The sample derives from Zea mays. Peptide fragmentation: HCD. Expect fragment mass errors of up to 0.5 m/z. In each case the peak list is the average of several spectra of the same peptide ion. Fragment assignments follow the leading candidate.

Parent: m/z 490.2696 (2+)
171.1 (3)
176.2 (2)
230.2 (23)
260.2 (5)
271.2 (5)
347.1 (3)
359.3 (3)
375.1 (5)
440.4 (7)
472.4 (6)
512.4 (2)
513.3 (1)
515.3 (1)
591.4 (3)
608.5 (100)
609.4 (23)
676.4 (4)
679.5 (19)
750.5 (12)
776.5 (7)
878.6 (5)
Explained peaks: 440.4 [y4], 608.5 [y6 +PA], 679.5 [y7 +A], 750.5 [y8 +A], 878.6 [y10 +GA], 230.2 [b3 +TGA], 591.4 [y6-NH3], 512.4 [a7], 609.4 [y6 iso1]
Sequence: TGAAAPAAPPR
Est. probability: 0.99
Cleavages seen: 5 of 10